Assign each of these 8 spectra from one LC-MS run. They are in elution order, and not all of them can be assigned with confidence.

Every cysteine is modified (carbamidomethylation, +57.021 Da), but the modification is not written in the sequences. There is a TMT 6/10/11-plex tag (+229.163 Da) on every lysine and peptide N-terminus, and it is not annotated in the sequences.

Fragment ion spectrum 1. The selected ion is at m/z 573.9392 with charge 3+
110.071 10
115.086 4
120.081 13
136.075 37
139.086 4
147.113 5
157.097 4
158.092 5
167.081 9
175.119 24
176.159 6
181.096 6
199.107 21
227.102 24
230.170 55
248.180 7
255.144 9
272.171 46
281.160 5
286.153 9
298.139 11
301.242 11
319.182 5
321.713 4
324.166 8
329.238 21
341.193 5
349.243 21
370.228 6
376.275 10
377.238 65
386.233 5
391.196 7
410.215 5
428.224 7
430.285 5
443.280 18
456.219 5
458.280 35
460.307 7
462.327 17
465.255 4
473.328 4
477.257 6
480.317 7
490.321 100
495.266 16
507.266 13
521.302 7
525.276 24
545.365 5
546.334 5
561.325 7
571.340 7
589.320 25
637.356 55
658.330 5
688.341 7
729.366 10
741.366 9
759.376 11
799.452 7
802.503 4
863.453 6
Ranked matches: {"FLM[+15.9949]PEAYPSS[+79.9663]PR": 0.95, "FLM[+15.9949]PEAYPS[+79.9663]SPR": 0.05}
PTMs: oxidation on M3 and phosphorylation on S10
Calculated mass: 1718.7942 Da
Matched intensity: 62%
Protein match: Signal-induced proliferation-associated 1-like protein 1 (SIPA1L1, O43166)
Neutral mass: 1718.796 Da
Residues the ladder does not order: P4-E5, A6-S10
Peak annotations (first sequence):
110.071 10 unknown
115.086 4 unknown
120.081 13 immonium F
136.075 37 immonium Y
139.086 4 unknown
147.113 5 unknown
157.097 4 unknown
158.092 5 y1-NH3+
167.081 9 unknown
175.119 24 y1+
176.159 6 unknown
181.096 6 unknown
199.107 21 internal PE-CO
227.102 24 internal PE
230.170 55 intact tag
248.180 7 unknown
255.144 9 y2-NH3+
272.171 46 y2+
281.160 5 unknown
286.153 9 unknown
298.139 11 internal PEA
301.242 11 unknown
319.182 5 unknown
321.713 4 unknown
324.166 8 unknown
329.238 21 unknown
341.193 5 y3-H3PO4+
349.243 21 a1+
370.228 6 unknown
376.275 10 unknown
377.238 65 b1+
386.233 5 unknown
391.196 7 unknown
410.215 5 unknown
428.224 7 y4-H3PO4+
430.285 5 unknown
443.280 18 unknown
456.219 5 unknown
458.280 35 unknown
460.307 7 unknown
462.327 17 a2+
465.255 4 unknown
473.328 4 unknown
477.257 6 unknown
480.317 7 unknown
490.321 100 b2+
495.266 16 unknown
507.266 13 unknown
521.302 7 unknown
525.276 24 y5-H3PO4+
545.365 5 unknown
546.334 5 unknown
561.325 7 unknown
571.340 7 unknown
589.320 25 unknown
637.356 55 b3+
658.330 5 unknown
688.341 7 y6-H3PO4+
729.366 10 unknown
741.366 9 unknown
759.376 11 y7-H3PO4+
799.452 7 b5-CH4SO+
802.503 4 unknown
863.453 6 b5+

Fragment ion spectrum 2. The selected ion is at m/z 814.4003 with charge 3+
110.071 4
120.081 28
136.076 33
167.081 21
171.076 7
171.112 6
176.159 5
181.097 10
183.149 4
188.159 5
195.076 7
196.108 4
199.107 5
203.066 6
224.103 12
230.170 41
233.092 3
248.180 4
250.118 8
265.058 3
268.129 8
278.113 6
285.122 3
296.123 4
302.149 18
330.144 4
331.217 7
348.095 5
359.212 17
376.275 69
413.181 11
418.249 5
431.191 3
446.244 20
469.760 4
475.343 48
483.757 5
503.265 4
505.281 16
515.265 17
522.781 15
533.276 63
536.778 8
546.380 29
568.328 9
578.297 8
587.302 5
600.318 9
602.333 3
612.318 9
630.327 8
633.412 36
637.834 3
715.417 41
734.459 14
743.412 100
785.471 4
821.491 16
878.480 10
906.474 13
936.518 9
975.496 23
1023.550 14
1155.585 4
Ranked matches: {"ESSPLYS[+79.9663]PTFSDSTSAVK": 0.98}
PTMs: phosphorylation on S7
Calculated mass: 2440.1816 Da
Matched intensity: 76%
Protein match: Microtubule-associated protein 1B (MAP1B, P46821)
Neutral mass: 2440.179 Da
Residues the ladder does not order: S7-F10
Peak annotations:
110.071 4 unknown
120.081 28 immonium F
136.076 33 immonium Y
167.081 21 unknown
171.076 7 unknown
171.112 6 internal AV
176.159 5 unknown
181.097 10 internal PT-H2O
183.149 4 unknown
188.159 5 unknown
195.076 7 unknown
196.108 4 unknown
199.107 5 internal PT
203.066 6 internal SD
224.103 12 unknown
230.170 41 intact tag
233.092 3 unknown
248.180 4 unknown
250.118 8 unknown
265.058 3 internal S[+79.9663]P
268.129 8 unknown
278.113 6 unknown
285.122 3 unknown
296.123 4 unknown
302.149 18 unknown
330.144 4 unknown
331.217 7 a1+
348.095 5 unknown
359.212 17 b1+
376.275 69 y1+
413.181 11 unknown
418.249 5 a2+
431.191 3 unknown
446.244 20 b2+
469.760 4 unknown
475.343 48 y2+
483.757 5 unknown
503.265 4 unknown
505.281 16 a3+
515.265 17 b3-H2O+
522.781 15 unknown
533.276 63 b3+
536.778 8 unknown
546.380 29 y3+
568.328 9 unknown
578.297 8 unknown
587.302 5 unknown
600.318 9 unknown
602.333 3 a4+
612.318 9 b4-H2O+
630.327 8 b4+
633.412 36 y4+
637.834 3 unknown
715.417 41 a5+
734.459 14 y5+
743.412 100 b5+
785.471 4 unknown
821.491 16 y6+
878.480 10 a6+
906.474 13 b6+
936.518 9 y7+
975.496 23 b7-H3PO4+
1023.550 14 y8+
1155.585 4 unknown

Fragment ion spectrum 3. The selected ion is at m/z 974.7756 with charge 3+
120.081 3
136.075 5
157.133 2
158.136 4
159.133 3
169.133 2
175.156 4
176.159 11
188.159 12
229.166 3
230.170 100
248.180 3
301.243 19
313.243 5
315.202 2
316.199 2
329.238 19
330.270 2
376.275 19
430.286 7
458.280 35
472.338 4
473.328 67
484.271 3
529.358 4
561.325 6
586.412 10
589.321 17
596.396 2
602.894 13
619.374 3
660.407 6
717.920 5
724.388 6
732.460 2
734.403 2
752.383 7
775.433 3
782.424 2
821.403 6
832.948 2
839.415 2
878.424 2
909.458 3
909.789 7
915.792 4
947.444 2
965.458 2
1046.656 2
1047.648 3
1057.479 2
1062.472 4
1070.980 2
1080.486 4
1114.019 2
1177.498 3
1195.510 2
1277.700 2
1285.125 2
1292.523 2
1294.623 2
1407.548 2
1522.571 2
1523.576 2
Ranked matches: {"VEMYS[+79.9663]GS[+79.9663]DDDDDFNKLPK": 0.99}
PTMs: phosphorylation on S5 and phosphorylation on S7
Calculated mass: 2921.3052 Da
Matched intensity: 76%
Protein match: Eukaryotic translation initiation factor 5B (EIF5B, O60841)
Neutral mass: 2921.305 Da
Residues the ladder does not order: S5-D8
Peak annotations:
120.081 3 immonium F
136.075 5 immonium Y
157.133 2 unknown
158.136 4 unknown
159.133 3 unknown
169.133 2 unknown
175.156 4 unknown
176.159 11 unknown
188.159 12 unknown
229.166 3 unknown
230.170 100 intact tag
248.180 3 unknown
301.243 19 a1+
313.243 5 unknown
315.202 2 unknown
316.199 2 unknown
329.238 19 b1+
330.270 2 unknown
376.275 19 y1+
430.286 7 a2+
458.280 35 b2+
472.338 4 y4++
473.328 67 y2+
484.271 3 unknown
529.358 4 y5++
561.325 6 a3+
586.412 10 y3+
589.321 17 b3+
596.396 2 unknown
602.894 13 y6++
619.374 3 internal FNK
660.407 6 y7++
717.920 5 y8++
724.388 6 a4+
732.460 2 internal FNKL
734.403 2 internal DFNK
752.383 7 b4+
775.433 3 y9++
782.424 2 unknown
821.403 6 b5-H3PO4+
832.948 2 y10++
839.415 2 unknown
878.424 2 b6-H3PO4+
909.458 3 unknown
909.789 7 unknown
915.792 4 unknown
947.444 2 unknown
965.458 2 unknown
1046.656 2 unknown
1047.648 3 unknown
1057.479 2 unknown
1062.472 4 unknown
1070.980 2 unknown
1080.486 4 unknown
1114.019 2 unknown
1177.498 3 unknown
1195.510 2 unknown
1277.700 2 unknown
1285.125 2 unknown
1292.523 2 unknown
1294.623 2 unknown
1407.548 2 unknown
1522.571 2 unknown
1523.576 2 unknown

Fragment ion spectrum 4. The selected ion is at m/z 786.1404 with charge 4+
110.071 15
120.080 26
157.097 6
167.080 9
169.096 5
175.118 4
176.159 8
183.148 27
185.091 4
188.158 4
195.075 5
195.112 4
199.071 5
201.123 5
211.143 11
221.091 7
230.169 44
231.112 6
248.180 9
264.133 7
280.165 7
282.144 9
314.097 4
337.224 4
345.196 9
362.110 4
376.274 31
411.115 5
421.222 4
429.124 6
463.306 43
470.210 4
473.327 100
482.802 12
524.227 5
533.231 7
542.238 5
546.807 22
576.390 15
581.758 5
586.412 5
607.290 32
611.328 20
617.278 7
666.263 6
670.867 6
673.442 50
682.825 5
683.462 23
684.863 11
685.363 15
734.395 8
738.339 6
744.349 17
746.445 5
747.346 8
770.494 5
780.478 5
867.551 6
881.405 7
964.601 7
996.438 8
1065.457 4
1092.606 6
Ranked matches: {"DFDHHDS[+79.9663]PALEVFTEQPPSPLPK": 0.99}
PTMs: phosphorylation on S7
Calculated mass: 3140.5262 Da
Matched intensity: 59%
Protein match: Transmembrane protein 131 (TMEM131, Q92545)
Neutral mass: 3140.532 Da
Residues the ladder does not order: F2-D3, S7-A9, L10-Q16
Peak annotations:
110.071 15 immonium H
120.080 26 immonium F
157.097 6 internal PS-CO
167.080 9 internal PS-H2O
169.096 5 internal PA
175.118 4 unknown
176.159 8 unknown
183.148 27 internal PL-CO
185.091 4 internal PS
188.158 4 unknown
195.075 5 unknown
195.112 4 internal PP
199.071 5 unknown
201.123 5 unknown
211.143 11 internal PL
221.091 7 unknown
230.169 44 intact tag
231.112 6 unknown
248.180 9 unknown
264.133 7 internal PPS-H2O
280.165 7 unknown
282.144 9 internal PPS
314.097 4 unknown
337.224 4 unknown
345.196 9 b1+
362.110 4 unknown
376.274 31 y1+
411.115 5 unknown
421.222 4 unknown
429.124 6 unknown
463.306 43 unknown
470.210 4 unknown
473.327 100 y2+
482.802 12 y7++
524.227 5 unknown
533.231 7 b7-H3PO4++
542.238 5 unknown
546.807 22 unknown
576.390 15 unknown
581.758 5 b8-H3PO4++
586.412 5 y3+
607.290 32 b3+
611.328 20 unknown
617.278 7 b9-H3PO4++
666.263 6 b9++
670.867 6 unknown
673.442 50 unknown
682.825 5 unknown
683.462 23 y4+
684.863 11 unknown
685.363 15 unknown
734.395 8 unknown
738.339 6 b11-H3PO4++
744.349 17 b4+
746.445 5 unknown
747.346 8 unknown
770.494 5 y5+
780.478 5 unknown
867.551 6 y6+
881.405 7 b5+
964.601 7 y7+
996.438 8 b6+
1065.457 4 b7-H3PO4+
1092.606 6 unknown

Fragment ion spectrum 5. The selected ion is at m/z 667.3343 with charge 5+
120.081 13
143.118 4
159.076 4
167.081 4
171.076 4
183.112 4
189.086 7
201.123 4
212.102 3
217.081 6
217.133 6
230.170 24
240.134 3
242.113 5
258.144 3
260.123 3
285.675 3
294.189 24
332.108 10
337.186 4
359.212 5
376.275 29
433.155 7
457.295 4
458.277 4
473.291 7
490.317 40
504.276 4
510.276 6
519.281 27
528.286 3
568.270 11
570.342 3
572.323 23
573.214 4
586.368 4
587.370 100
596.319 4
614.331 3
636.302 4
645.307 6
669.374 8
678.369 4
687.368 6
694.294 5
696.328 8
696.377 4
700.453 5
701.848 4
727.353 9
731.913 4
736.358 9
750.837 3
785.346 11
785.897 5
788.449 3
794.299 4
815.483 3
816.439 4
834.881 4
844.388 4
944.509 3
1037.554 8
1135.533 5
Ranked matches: {"EVSSRPS[+79.9663]T[+79.9663]PGLSVVSGISATSEDIPNK": 0.50, "EVSS[+79.9663]RPST[+79.9663]PGLSVVSGISATSEDIPNK": 0.15, "EVS[+79.9663]SRPST[+79.9663]PGLSVVSGISATSEDIPNK": 0.10, "EVSS[+79.9663]RPS[+79.9663]TPGLSVVSGISATSEDIPNK": 0.05, "anything else": 0.20}
Protein match: GTPase-activating protein and VPS9 domain-containing protein 1 (GAPVD1, Q14C86)
Neutral mass: 3331.635 Da
Peak annotations (first sequence):
120.081 13 unknown
143.118 4 unknown
159.076 4 internal SA
167.081 4 unknown
171.076 4 internal TS-H2O
183.112 4 internal LS-H2O
189.086 7 internal TS
201.123 4 internal LS
212.102 3 internal PN
217.081 6 internal SE
217.133 6 unknown
230.170 24 intact tag
240.134 3 internal GLS-H2O
242.113 5 internal SAT-H2O
258.144 3 internal GLS
260.123 3 internal SAT
285.675 3 y3-NH3++
294.189 24 y3++
332.108 10 internal SED
337.186 4 unknown
359.212 5 b1+
376.275 29 y1+
433.155 7 internal TSED
457.295 4 unknown
458.277 4 b2+
473.291 7 y2-NH3+
490.317 40 y2+
504.276 4 unknown
510.276 6 unknown
519.281 27 unknown
528.286 3 unknown
568.270 11 b8-H3PO4++
570.342 3 y3-NH3+
572.323 23 unknown
573.214 4 unknown
586.368 4 unknown
587.370 100 y3+
596.319 4 unknown
614.331 3 b4-H2O+
636.302 4 unknown
645.307 6 b10-H3PO4++
669.374 8 unknown
678.369 4 unknown
687.368 6 unknown
694.294 5 b10++
696.328 8 unknown
696.377 4 unknown
700.453 5 y4+
701.848 4 b11-H3PO4++
727.353 9 unknown
731.913 4 unknown
736.358 9 unknown
750.837 3 b11++
785.346 11 b12-H2O++
785.897 5 unknown
788.449 3 b5+
794.299 4 unknown
815.483 3 y5+
816.439 4 unknown
834.881 4 b13-H2O++
844.388 4 unknown
944.509 3 unknown
1037.554 8 unknown
1135.533 5 b8-H3PO4+

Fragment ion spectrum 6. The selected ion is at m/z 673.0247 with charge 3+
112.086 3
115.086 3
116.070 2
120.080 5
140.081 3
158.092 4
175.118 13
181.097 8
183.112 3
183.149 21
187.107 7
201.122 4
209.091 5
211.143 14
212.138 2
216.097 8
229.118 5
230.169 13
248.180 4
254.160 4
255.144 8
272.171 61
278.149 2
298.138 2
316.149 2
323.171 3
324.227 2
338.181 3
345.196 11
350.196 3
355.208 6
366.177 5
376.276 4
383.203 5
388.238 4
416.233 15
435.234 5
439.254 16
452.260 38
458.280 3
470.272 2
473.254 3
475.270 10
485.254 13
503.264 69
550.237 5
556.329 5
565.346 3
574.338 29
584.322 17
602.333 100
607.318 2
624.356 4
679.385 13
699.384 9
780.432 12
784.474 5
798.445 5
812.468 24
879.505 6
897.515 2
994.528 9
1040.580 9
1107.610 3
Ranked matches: {"DASVPLIDVTNLPT[+79.9663]PR": 0.99}
PTMs: phosphorylation on T14
Calculated mass: 2016.0496 Da
Matched intensity: 87%
Protein match: Exocyst complex component 4 (EXOC4, Q96A65)
Neutral mass: 2016.052 Da
Residues the ladder does not order: I7-D8, V9-L12, P13-T14
Peak annotations:
112.086 3 immonium R-NH3
115.086 3 unknown
116.070 2 unknown
120.080 5 unknown
140.081 3 unknown
158.092 4 y1-NH3+
175.118 13 y1+
181.097 8 unknown
183.112 3 internal VT-H2O
183.149 21 internal PL-CO
187.107 7 internal SV
201.122 4 internal VT
209.091 5 unknown
211.143 14 internal PL
212.138 2 unknown
216.097 8 internal TN
229.118 5 internal ID
230.169 13 intact tag
248.180 4 unknown
254.160 4 y2-H2O+
255.144 8 y2-NH3+
272.171 61 y2+
278.149 2 unknown
298.138 2 internal DVT-H2O
316.149 2 internal DVT
323.171 3 unknown
324.227 2 internal PLI
338.181 3 unknown
345.196 11 b1+
350.196 3 unknown
355.208 6 y3-H3PO4+
366.177 5 unknown
376.276 4 unknown
383.203 5 unknown
388.238 4 a2+
416.233 15 b2+
435.234 5 unknown
439.254 16 internal PLID
452.260 38 y4-H3PO4+
458.280 3 unknown
470.272 2 unknown
473.254 3 unknown
475.270 10 a3+
485.254 13 b3-H2O+
503.264 69 b3+
550.237 5 y4+
556.329 5 unknown
565.346 3 y5-H3PO4+
574.338 29 a4+
584.322 17 b4-H2O+
602.333 100 b4+
607.318 2 unknown
624.356 4 unknown
679.385 13 y6-H3PO4+
699.384 9 b5+
780.432 12 y7-H3PO4+
784.474 5 a6+
798.445 5 unknown
812.468 24 b6+
879.505 6 y8-H3PO4+
897.515 2 unknown
994.528 9 y9-H3PO4+
1040.580 9 b8+
1107.610 3 y10-H3PO4+

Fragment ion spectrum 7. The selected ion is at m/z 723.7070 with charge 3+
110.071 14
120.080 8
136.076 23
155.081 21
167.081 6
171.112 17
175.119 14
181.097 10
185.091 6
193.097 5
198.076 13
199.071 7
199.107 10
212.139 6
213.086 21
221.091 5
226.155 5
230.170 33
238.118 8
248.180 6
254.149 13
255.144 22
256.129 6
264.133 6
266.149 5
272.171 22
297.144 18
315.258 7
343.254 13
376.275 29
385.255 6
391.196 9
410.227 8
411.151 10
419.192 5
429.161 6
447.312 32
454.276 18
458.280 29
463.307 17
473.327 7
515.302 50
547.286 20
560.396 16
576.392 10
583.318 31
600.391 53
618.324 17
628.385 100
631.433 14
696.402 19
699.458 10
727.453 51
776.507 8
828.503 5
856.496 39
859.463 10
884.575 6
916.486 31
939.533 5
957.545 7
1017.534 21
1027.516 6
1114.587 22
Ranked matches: {"LDGLVETPTGYIES[+79.9663]LPR": 0.99}
PTMs: phosphorylation on S14
Calculated mass: 2168.0969 Da
Matched intensity: 66%
Protein match: Nucleosome assembly protein 1-like 1 (NAP1L1, P55209)
Neutral mass: 2168.099 Da
Residues the ladder does not order: P8-S14
Peak annotations:
110.071 14 unknown
120.080 8 unknown
136.076 23 immonium Y
155.081 21 unknown
167.081 6 unknown
171.112 17 internal GL
175.119 14 y1+
181.097 10 internal TP-H2O
185.091 6 unknown
193.097 5 internal GY-CO
198.076 13 unknown
199.071 7 unknown
199.107 10 internal TP
212.139 6 unknown
213.086 21 unknown
221.091 5 internal GY
226.155 5 unknown
230.170 33 intact tag
238.118 8 internal PTG-H2O
248.180 6 unknown
254.149 13 unknown
255.144 22 y2-NH3+
256.129 6 internal PTG
264.133 6 unknown
266.149 5 unknown
272.171 22 y2+
297.144 18 unknown
315.258 7 a1+
343.254 13 b1+
376.275 29 unknown
385.255 6 y3+
391.196 9 unknown
410.227 8 unknown
411.151 10 unknown
419.192 5 internal PTGY
429.161 6 unknown
447.312 32 unknown
454.276 18 y4-H3PO4+
458.280 29 b2+
463.307 17 unknown
473.327 7 unknown
515.302 50 b3+
547.286 20 unknown
560.396 16 unknown
576.392 10 unknown
583.318 31 y5-H3PO4+
600.391 53 a4+
618.324 17 unknown
628.385 100 b4+
631.433 14 unknown
696.402 19 y6-H3PO4+
699.458 10 a5+
727.453 51 b5+
776.507 8 unknown
828.503 5 a6+
856.496 39 b6+
859.463 10 y7-H3PO4+
884.575 6 unknown
916.486 31 y8-H3PO4+
939.533 5 b7-H2O+
957.545 7 b7+
1017.534 21 y9-H3PO4+
1027.516 6 unknown
1114.587 22 y10-H3PO4+

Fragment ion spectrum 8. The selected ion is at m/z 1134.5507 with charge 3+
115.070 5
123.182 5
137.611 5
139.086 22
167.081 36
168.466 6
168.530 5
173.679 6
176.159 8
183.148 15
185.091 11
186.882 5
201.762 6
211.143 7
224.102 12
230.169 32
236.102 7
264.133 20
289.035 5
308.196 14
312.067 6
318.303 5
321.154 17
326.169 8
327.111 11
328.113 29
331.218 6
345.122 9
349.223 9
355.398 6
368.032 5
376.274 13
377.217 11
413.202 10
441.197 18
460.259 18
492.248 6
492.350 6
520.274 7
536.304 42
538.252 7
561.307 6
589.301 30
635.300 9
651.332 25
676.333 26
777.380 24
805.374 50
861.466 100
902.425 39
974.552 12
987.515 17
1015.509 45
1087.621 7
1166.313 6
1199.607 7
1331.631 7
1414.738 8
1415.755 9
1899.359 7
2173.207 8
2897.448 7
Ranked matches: {"TEESEPLPSCPGS[+79.9663]PPLPDDLLPLDCK": 0.95}
PTMs: phosphorylation on S13
Calculated mass: 3400.6225 Da
Matched intensity: 72%
Protein match: STAGA complex 65 subunit gamma (SUPT7L, O94864)
Neutral mass: 3400.630 Da
Residues the ladder does not order: P8-L16, P17-L20, P22-L23
Peak annotations:
115.070 5 unknown
123.182 5 unknown
137.611 5 unknown
139.086 22 unknown
167.081 36 internal PS-H2O
168.466 6 unknown
168.530 5 unknown
173.679 6 unknown
176.159 8 unknown
183.148 15 internal PL-CO
185.091 11 internal PS
186.882 5 unknown
201.762 6 unknown
211.143 7 internal PL
224.102 12 unknown
230.169 32 intact tag
236.102 7 unknown
264.133 20 unknown
289.035 5 unknown
308.196 14 internal PLP
312.067 6 unknown
318.303 5 unknown
321.154 17 unknown
326.169 8 y3++
327.111 11 internal PSC-H2O
328.113 29 internal PDD
331.218 6 b1+
345.122 9 internal PSC
349.223 9 unknown
355.398 6 unknown
368.032 5 unknown
376.274 13 y1+
377.217 11 unknown
413.202 10 unknown
441.197 18 internal LPDD
460.259 18 b2+
492.248 6 unknown
492.350 6 unknown
520.274 7 internal PPLPD
536.304 42 y2+
538.252 7 internal PLPDD
561.307 6 a3+
589.301 30 b3+
635.300 9 internal PPLPDD
651.332 25 y3+
676.333 26 b4+
777.380 24 a5+
805.374 50 b5+
861.466 100 y5+
902.425 39 b6+
974.552 12 y6+
987.515 17 a7+
1015.509 45 b7+
1087.621 7 unknown
1166.313 6 unknown
1199.607 7 unknown
1331.631 7 unknown
1414.738 8 y10+
1415.755 9 unknown
1899.359 7 unknown
2173.207 8 unknown
2897.448 7 unknown

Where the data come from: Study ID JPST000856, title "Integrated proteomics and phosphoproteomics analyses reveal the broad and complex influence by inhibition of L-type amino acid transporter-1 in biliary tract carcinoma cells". The sample comes from Homo sapiens. Recorded for this sample: strain: KKU-100; material: biliary tract cancer cells; extract: IMAC phosphopeptide enrichment. The peptides come from proteins digested with trypsin. Source instrument: Q Exactive.